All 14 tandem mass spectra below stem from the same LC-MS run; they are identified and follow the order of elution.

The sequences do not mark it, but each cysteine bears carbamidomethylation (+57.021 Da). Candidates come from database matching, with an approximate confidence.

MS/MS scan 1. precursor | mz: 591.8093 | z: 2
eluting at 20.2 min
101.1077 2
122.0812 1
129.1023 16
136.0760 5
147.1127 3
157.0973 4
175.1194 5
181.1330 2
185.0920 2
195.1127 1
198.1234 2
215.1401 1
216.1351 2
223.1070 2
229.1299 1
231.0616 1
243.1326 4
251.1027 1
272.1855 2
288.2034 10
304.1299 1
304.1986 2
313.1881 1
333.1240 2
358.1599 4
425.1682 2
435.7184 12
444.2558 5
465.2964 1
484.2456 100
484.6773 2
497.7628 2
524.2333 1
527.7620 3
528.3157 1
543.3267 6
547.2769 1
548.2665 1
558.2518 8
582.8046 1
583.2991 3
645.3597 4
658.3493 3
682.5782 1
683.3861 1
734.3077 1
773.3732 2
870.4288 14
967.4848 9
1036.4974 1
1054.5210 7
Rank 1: KSPPDDVPATR
Probability: 99%
Bonds covered: 8 of 10
Identified fragments: 175.1194: y1 | 444.2558: y4 | 543.3267: y5 | 658.3493: y6 | 773.3732: y7 | 870.4288: y8 | 435.7184: y8^2+ | 967.4848: y9 | 484.2456: y9^2+ | 1054.5210: y10 | 527.7620: y10^2+ | 216.1351: b2 | 313.1881: b3 | 1036.4974: y10-H2O | 198.1234: b2-H2O | 101.1077: a1 | 582.8046: parent-H2O^2+ | 583.2991: parent-NH3^2+ | 157.0973: SP-CO internal | 185.0920: SP internal | 195.1127: PP internal | 231.0616: DD internal | 425.1682: PPDD internal | 524.2333: PPDDV internal

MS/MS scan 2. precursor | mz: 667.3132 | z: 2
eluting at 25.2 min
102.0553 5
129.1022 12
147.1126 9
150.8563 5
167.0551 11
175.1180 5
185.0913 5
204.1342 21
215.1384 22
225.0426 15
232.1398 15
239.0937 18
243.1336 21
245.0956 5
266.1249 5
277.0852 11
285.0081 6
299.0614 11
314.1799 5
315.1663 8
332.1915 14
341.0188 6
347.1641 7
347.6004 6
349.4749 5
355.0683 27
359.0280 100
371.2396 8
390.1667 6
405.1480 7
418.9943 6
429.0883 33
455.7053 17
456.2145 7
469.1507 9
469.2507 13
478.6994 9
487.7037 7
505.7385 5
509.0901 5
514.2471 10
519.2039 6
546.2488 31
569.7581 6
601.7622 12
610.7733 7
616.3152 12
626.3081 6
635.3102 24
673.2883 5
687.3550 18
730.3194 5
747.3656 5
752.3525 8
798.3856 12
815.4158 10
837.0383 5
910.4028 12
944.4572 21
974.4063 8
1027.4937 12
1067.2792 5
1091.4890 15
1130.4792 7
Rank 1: LEM[+15.9949]EQAFHQGK
Probability: 99%
Bonds covered: 10 of 10
Identified fragments: 147.1126: y1 | 204.1342: y2 | 332.1915: y3 | 469.2507: y4 | 616.3152: y5 | 687.3550: y6 | 815.4158: y7 | 944.4572: y8 | 1091.4890: y9 | 546.2488: y9^2+ | 610.7733: y10^2+ | 243.1336: b2 | 390.1667: b3 | 519.2039: b4 | 1130.4792: b9 | 129.1022: y1-H2O | 314.1799: y3-H2O | 315.1663: y3-NH3 | 798.3856: y7-NH3 | 1027.4937: y9-CH4SO | 514.2471: y9-CH4SO^2+ | 601.7622: y10-H2O^2+ | 215.1384: a2 | 635.3102: parent-CH4SO^2+ | 102.0553: imm(E)

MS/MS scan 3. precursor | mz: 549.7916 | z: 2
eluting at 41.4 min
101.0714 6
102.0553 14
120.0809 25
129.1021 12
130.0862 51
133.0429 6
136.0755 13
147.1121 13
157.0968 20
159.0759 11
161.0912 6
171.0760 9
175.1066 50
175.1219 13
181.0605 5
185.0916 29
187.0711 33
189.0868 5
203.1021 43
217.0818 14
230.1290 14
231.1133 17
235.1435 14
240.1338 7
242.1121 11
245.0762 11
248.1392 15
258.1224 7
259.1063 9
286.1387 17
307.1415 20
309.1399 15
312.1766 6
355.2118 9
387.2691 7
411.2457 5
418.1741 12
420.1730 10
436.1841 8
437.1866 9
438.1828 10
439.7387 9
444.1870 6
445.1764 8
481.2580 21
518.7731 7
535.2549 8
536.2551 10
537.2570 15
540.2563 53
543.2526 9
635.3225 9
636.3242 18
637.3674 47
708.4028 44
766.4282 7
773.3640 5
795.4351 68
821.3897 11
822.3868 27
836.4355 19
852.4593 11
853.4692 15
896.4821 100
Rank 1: TTTSASYVLR
Probability: 99%
Bonds covered: 5 of 9
Identified fragments: 387.2691: y3 | 637.3674: y5 | 708.4028: y6 | 795.4351: y7 | 896.4821: y8 | 203.1021: b2 | 439.7387: y8-H2O^2+ | 185.0916: b2-H2O | 286.1387: b3-H2O | 175.1066: a2 | 136.0755: imm(Y)

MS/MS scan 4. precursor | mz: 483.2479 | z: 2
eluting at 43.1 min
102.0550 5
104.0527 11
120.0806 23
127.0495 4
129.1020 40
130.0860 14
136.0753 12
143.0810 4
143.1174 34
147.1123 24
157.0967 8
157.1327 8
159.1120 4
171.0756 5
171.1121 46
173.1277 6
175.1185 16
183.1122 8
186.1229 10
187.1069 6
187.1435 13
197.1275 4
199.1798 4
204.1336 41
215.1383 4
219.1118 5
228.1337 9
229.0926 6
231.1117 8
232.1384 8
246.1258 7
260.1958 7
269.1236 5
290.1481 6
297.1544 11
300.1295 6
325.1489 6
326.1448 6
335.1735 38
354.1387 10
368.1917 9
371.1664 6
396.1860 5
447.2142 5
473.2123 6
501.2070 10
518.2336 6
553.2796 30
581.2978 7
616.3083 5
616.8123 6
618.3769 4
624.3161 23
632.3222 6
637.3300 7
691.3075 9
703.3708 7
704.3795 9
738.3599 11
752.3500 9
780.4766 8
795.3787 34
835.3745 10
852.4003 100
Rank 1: LGGNAAFMGK
Probability: 99%
Bonds covered: 8 of 9
Identified fragments: 147.1123: y1 | 204.1336: y2 | 335.1735: y3 | 553.2796: y5 | 624.3161: y6 | 738.3599: y7 | 795.3787: y8 | 852.4003: y9 | 171.1121: b2 | 228.1337: b3 | 129.1020: y1-H2O | 130.0860: y1-NH3 | 186.1229: y2-H2O | 187.1069: y2-NH3 | 835.3745: y9-NH3 | 325.1489: b4-NH3 | 396.1860: b5-NH3 | 143.1174: a2 | 143.0810: AA internal | 219.1118: AF internal | 229.0926: GGN internal | 290.1481: AAF internal | 300.1295: GGNA internal | 104.0527: imm(M) | 120.0806: imm(F)

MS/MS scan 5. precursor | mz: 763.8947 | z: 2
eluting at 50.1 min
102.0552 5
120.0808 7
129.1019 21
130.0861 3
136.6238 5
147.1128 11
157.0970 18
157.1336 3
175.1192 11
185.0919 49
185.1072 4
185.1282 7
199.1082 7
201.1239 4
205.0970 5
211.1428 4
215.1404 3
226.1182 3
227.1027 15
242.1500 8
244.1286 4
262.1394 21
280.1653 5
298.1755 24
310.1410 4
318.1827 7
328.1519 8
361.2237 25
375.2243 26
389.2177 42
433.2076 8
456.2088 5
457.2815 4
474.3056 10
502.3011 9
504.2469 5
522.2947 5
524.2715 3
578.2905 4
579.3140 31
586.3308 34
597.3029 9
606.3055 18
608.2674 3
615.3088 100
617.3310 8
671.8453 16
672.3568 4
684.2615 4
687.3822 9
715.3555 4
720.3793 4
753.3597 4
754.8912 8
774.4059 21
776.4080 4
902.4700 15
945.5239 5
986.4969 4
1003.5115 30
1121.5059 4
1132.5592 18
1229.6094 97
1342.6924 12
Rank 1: SPLPETQSTPGSGIR
Probability: 99%
Bonds covered: 10 of 14
Identified fragments: 175.1192: y1 | 586.3308: y6 | 687.3822: y7 | 774.4059: y8 | 902.4700: y9 | 1003.5115: y10 | 1132.5592: y11 | 1229.6094: y12 | 615.3088: y12^2+ | 1342.6924: y13 | 671.8453: y13^2+ | 720.3793: y14^2+ | 185.0919: b2 | 298.1755: b3 | 524.2715: b5 | 986.4969: y10-NH3 | 606.3055: y12-H2O^2+ | 280.1653: b3-H2O | 157.0970: a2 | 754.8912: parent-H2O^2+ | 199.1082: TP internal | 211.1428: PL internal | 227.1027: PE internal | 310.1410: PET-H2O internal | 328.1519: PET internal | 456.2088: PETQ internal | 102.0552: imm(E)

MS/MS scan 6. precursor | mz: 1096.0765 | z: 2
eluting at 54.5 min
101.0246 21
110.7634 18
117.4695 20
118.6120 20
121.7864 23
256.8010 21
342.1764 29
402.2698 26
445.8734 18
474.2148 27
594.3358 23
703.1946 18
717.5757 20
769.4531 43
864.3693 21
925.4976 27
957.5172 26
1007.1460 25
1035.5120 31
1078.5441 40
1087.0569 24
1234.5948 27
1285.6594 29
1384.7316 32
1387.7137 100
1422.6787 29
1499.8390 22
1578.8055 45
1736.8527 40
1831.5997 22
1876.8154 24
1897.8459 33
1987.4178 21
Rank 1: AQAAISAGHVEAQSTPNGVGVVK
Probability: 90%
Bonds covered: 9 of 22
Identified fragments: 402.2698: y4 | 769.4531: y8 | 957.5172: y10 | 1285.6594: y13 | 1384.7316: y14 | 1578.8055: y16 | 1736.8527: y18 | 925.4976: y19^2+ | 342.1764: b4 | 1035.5120: b11 | 1234.5948: b13 | 1422.6787: b15 | 1087.0569: parent-H2O^2+

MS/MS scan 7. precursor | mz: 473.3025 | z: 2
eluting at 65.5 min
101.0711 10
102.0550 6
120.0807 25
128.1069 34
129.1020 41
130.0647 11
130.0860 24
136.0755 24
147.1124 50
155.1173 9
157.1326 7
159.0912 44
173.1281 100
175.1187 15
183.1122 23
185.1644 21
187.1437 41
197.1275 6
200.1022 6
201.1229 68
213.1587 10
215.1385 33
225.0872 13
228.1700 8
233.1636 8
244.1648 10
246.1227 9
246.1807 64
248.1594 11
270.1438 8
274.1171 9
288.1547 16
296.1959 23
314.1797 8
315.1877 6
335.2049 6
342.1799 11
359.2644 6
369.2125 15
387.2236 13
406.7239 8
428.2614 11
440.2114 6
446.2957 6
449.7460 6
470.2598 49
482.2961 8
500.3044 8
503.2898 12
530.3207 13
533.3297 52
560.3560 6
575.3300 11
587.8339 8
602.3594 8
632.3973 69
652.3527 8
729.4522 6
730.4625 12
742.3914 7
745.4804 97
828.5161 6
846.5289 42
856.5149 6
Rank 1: VTLVSSIVK
Probability: 99%
Bonds covered: 8 of 8
Identified fragments: 147.1124: y1 | 246.1807: y2 | 359.2644: y3 | 446.2957: y4 | 533.3297: y5 | 632.3973: y6 | 745.4804: y7 | 846.5289: y8 | 201.1229: b2 | 500.3044: b5 | 129.1020: y1-H2O | 130.0860: y1-NH3 | 228.1700: y2-H2O | 215.1385: y4-NH3^2+ | 828.5161: y8-H2O | 183.1122: b2-H2O | 296.1959: b3-H2O | 482.2961: b5-H2O | 173.1281: a2 | 185.1644: LV-CO internal | 213.1587: LV internal | 270.1438: SSI-H2O internal | 288.1547: SSI internal | 387.2236: LVSS internal

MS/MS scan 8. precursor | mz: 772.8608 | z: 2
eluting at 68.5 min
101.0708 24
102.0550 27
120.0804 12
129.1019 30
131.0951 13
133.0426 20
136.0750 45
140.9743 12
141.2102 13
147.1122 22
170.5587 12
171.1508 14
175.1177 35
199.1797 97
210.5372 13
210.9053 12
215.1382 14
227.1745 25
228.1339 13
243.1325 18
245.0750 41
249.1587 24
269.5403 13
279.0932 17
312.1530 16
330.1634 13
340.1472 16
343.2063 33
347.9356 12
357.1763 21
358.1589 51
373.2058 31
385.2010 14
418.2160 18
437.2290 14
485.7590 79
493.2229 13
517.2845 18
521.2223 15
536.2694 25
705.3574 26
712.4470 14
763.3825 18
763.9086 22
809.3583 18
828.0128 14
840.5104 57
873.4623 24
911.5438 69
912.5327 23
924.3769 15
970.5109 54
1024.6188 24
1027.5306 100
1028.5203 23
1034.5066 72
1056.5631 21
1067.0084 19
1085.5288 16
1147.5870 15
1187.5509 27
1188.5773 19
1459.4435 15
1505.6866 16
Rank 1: EDICGPPASTVGWR
Probability: 99%
Bonds covered: 9 of 13
Identified fragments: 175.1177: y1 | 418.2160: y3 | 517.2845: y4 | 705.3574: y6 | 873.4623: y8 | 437.2290: y8^2+ | 970.5109: y9 | 485.7590: y9^2+ | 1027.5306: y10 | 1187.5509: y11 | 245.0750: b2 | 358.1589: b3 | 340.1472: b3-H2O | 102.0550: a1 | 330.1634: a3 | 357.1763: PAST internal | 133.0426: imm(C(cam))

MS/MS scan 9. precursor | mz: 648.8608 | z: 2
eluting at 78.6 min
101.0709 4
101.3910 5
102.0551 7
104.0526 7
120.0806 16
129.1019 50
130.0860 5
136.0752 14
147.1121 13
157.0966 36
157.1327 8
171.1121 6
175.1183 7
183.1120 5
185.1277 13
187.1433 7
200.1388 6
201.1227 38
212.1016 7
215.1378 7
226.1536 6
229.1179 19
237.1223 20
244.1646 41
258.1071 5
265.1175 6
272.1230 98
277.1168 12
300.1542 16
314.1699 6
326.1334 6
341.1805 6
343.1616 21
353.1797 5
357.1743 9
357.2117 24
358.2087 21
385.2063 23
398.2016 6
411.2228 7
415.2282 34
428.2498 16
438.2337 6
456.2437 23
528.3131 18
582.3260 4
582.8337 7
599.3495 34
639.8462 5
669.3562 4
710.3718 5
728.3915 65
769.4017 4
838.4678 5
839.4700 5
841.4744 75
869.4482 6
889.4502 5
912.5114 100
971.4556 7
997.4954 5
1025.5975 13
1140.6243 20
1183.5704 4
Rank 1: GVDIAIEALGNPK
Probability: 99%
Bonds covered: 11 of 12
Identified fragments: 147.1121: y1 | 244.1646: y2 | 358.2087: y3 | 415.2282: y4 | 528.3131: y5 | 599.3495: y6 | 728.3915: y7 | 841.4744: y8 | 912.5114: y9 | 1025.5975: y10 | 1140.6243: y11 | 157.0966: b2 | 272.1230: b3 | 385.2063: b4 | 456.2437: b5 | 769.4017: b8 | 130.0860: y1-NH3 | 226.1536: y2-H2O | 341.1805: y3-NH3 | 398.2016: y4-NH3 | 582.3260: y6-NH3 | 438.2337: b5-H2O | 129.1019: a2 | 357.2117: a4 | 428.2498: a5 | 157.1327: IA-CO internal | 171.1121: LG internal | 185.1277: IA internal | 201.1227: DI-CO internal | 212.1016: NP internal | 229.1179: DI internal | 300.1542: DIA internal | 314.1699: AIE internal | 102.0551: imm(E)

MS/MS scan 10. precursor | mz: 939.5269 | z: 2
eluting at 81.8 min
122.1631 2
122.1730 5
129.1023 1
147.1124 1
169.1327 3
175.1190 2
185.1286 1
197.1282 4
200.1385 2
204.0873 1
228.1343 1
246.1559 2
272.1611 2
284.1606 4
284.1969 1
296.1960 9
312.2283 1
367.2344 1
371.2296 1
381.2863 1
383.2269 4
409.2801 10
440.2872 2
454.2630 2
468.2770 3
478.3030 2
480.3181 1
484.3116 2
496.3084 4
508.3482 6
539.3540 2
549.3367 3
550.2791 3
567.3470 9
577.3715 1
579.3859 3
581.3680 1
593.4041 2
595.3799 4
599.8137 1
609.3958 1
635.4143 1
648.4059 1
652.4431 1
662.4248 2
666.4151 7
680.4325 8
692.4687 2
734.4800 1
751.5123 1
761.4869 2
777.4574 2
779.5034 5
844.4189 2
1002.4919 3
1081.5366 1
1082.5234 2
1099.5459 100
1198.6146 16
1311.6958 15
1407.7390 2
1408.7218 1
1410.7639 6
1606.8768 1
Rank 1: ALSPVVLVPGTGGNQLEAR
Probability: 99%
Bonds covered: 10 of 18
Identified fragments: 175.1190: y1 | 246.1559: y2 | 844.4189: y8 | 1002.4919: y10 | 1099.5459: y11 | 550.2791: y11^2+ | 1198.6146: y12 | 599.8137: y12^2+ | 1311.6958: y13 | 1410.7639: y14 | 1606.8768: y16 | 185.1286: b2 | 272.1611: b3 | 468.2770: b5 | 567.3470: b6 | 680.4325: b7 | 779.5034: b8 | 1081.5366: y11-H2O | 1082.5234: y11-NH3 | 549.3367: b6-H2O | 662.4248: b7-H2O | 761.4869: b8-H2O | 440.2872: a5 | 539.3540: a6 | 169.1327: PV-CO internal | 197.1282: PV internal | 284.1606: SPV internal | 296.1960: PVV internal | 312.2283: VVL internal | 367.2344: LVPG internal | 383.2269: SPVV internal | 409.2801: PVVL internal | 508.3482: PVVLV internal

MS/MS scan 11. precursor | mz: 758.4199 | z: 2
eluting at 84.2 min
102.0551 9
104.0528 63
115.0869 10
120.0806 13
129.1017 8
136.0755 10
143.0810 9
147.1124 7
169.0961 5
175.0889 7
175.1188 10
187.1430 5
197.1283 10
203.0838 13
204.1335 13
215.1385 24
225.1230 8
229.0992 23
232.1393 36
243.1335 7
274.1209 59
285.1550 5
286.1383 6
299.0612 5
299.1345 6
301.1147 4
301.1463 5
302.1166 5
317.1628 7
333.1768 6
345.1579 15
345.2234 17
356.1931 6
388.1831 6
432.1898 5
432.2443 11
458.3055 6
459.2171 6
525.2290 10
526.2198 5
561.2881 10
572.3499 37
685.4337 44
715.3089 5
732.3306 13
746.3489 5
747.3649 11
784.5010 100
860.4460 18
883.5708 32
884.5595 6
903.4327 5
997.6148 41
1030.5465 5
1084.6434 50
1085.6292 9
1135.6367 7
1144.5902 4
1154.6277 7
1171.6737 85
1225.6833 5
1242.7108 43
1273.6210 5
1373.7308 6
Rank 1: AAMASSNVVINLIGR
Probability: 99%
Bonds covered: 13 of 14
Identified fragments: 175.1188: y1 | 232.1393: y2 | 345.2234: y3 | 458.3055: y4 | 572.3499: y5 | 685.4337: y6 | 784.5010: y7 | 883.5708: y8 | 997.6148: y9 | 1084.6434: y10 | 1171.6737: y11 | 1242.7108: y12 | 143.0810: b2 | 274.1209: b3 | 345.1579: b4 | 432.1898: b5 | 732.3306: b8 | 1225.6833: y12-NH3 | 715.3089: b8-NH3 | 115.0869: a2 | 317.1628: a4 | 175.0889: AM-CO internal | 203.0838: AM internal | 388.1831: SSNV internal | 104.0528: imm(M)

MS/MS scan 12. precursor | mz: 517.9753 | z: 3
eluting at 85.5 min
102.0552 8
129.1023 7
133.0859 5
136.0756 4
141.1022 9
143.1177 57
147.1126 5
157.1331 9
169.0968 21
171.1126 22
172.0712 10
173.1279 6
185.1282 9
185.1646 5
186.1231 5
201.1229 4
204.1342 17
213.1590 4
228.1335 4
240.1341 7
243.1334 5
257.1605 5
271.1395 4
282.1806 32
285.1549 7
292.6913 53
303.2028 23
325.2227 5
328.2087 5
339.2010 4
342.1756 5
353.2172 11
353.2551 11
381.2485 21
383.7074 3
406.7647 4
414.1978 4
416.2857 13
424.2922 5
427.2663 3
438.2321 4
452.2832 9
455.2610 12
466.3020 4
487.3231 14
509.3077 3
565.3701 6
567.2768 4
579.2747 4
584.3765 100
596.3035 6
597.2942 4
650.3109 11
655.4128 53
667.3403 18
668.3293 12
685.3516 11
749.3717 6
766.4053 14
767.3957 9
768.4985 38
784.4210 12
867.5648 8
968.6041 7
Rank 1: AVGNIETVIAPALVGK
Probability: 99%
Bonds covered: 14 of 15
Identified fragments: 147.1126: y1 | 204.1342: y2 | 303.2028: y3 | 416.2857: y4 | 487.3231: y5 | 584.3765: y6 | 292.6913: y6^2+ | 655.4128: y7 | 328.2087: y7^2+ | 768.4985: y8 | 867.5648: y9 | 968.6041: y10 | 171.1126: b2 | 228.1335: b3 | 342.1756: b4 | 455.2610: b5 | 685.3516: b7 | 784.4210: b8 | 129.1023: y1-H2O | 186.1231: y2-H2O | 438.2321: b5-NH3 | 567.2768: b6-NH3 | 667.3403: b7-H2O | 668.3293: b7-NH3 | 766.4053: b8-H2O | 767.3957: b8-NH3 | 143.1177: a2 | 427.2663: a5 | 141.1022: AP-CO internal | 157.1331: IA-CO internal | 169.0968: AP internal | 172.0712: GN internal | 173.1279: TV-CO internal | 185.1282: IA internal | 185.1646: VI-CO internal | 201.1229: TV internal | 213.1590: VI internal | 240.1341: APA internal | 243.1334: IE internal | 271.1395: VGN internal | 282.1806: IAP internal | 285.1549: GNI internal | 353.2172: IAPA internal | 381.2485: VIAP internal | 414.1978: GNIE internal | 102.0552: imm(E)

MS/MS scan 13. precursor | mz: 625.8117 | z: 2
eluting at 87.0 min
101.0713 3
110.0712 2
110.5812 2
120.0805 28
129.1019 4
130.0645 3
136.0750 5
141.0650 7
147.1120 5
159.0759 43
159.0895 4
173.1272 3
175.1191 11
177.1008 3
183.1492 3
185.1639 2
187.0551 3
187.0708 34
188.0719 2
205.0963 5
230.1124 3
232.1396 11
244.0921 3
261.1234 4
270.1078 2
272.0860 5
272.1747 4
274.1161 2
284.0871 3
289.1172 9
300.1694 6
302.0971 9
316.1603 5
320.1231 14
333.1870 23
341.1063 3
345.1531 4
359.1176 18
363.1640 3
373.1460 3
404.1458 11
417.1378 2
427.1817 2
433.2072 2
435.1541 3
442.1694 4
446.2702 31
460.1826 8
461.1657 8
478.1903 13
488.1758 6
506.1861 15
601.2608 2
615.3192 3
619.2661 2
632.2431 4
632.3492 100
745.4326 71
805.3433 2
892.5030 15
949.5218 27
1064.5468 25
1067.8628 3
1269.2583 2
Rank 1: DADGFIWITGR
Probability: 99%
Bonds covered: 9 of 10
Identified fragments: 175.1191: y1 | 232.1396: y2 | 333.1870: y3 | 446.2702: y4 | 632.3492: y5 | 745.4326: y6 | 892.5030: y7 | 949.5218: y8 | 1064.5468: y9 | 187.0708: b2 | 302.0971: b3 | 359.1176: b4 | 506.1861: b5 | 619.2661: b6 | 805.3433: b7 | 316.1603: y3-NH3 | 615.3192: y5-NH3 | 284.0871: b3-H2O | 341.1063: b4-H2O | 488.1758: b5-H2O | 601.2608: b6-H2O | 159.0759: a2 | 478.1903: a5 | 177.1008: GF-CO internal | 205.0963: GF internal | 244.0921: ADG internal | 272.1747: IW-CO internal | 300.1694: IW internal | 320.1231: DGF internal | 433.2072: DGFI internal | 120.0805: imm(F) | 159.0895: imm(W) | 188.0719: b2 isotope

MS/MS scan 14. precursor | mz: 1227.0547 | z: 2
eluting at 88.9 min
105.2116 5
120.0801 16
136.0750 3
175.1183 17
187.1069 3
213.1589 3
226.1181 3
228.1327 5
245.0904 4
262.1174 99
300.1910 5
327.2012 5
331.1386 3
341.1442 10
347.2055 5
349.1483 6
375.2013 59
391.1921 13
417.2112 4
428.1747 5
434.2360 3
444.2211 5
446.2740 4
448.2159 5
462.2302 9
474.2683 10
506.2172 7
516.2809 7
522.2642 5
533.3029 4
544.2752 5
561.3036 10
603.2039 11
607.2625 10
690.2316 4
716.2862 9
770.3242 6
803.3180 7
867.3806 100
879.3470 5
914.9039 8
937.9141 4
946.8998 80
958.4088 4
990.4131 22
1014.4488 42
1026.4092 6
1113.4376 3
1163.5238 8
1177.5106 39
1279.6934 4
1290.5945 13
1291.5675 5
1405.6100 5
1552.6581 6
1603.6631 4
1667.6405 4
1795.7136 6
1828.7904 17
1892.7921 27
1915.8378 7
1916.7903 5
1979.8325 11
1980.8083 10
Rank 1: FNIVSPGADM[+15.9949]DIYFPYTDTDR
Probability: 99%
Bonds covered: 15 of 20
Identified fragments: 175.1183: y1 | 391.1921: y3 | 506.2172: y4 | 607.2625: y5 | 770.3242: y6 | 867.3806: y7 | 1014.4488: y8 | 1177.5106: y9 | 1290.5945: y10 | 1405.6100: y11 | 1552.6581: y12 | 1892.7921: y16 | 946.8998: y16^2+ | 1979.8325: y17 | 990.4131: y17^2+ | 262.1174: b2 | 375.2013: b3 | 474.2683: b4 | 561.3036: b5 | 1828.7904: y16-CH4SO | 914.9039: y16-CH4SO^2+ | 1915.8378: y17-CH4SO | 245.0904: b2-NH3 | 544.2752: b5-NH3 | 347.2055: a3 | 446.2740: a4 | 533.3029: a5 | 187.1069: VS internal | 213.1589: IV internal | 226.1181: PGA internal | 228.1327: NI internal | 300.1910: IVS internal | 327.2012: NIV internal | 341.1442: PGAD internal | 603.2039: PGADM[+15.9949]D internal | 120.0801: imm(F) | 136.0750: imm(Y)

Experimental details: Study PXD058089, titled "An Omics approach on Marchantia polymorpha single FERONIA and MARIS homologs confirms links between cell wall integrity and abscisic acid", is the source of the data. Sample from Marchantia polymorpha. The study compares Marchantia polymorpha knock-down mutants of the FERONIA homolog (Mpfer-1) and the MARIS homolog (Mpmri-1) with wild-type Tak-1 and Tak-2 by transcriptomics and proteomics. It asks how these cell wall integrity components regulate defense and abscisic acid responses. Sample details: run type: fraction series; material: thallus with rhizoids; pooled conditions: Tak-1, Tak-2, Mpfer-1, Mpmri-1; extract: strong cation exchange fractionation; fraction: SCX fraction 6. The protease here was trypsin. Acquisition details: instrument Q Exactive Plus, fragmentation HCD.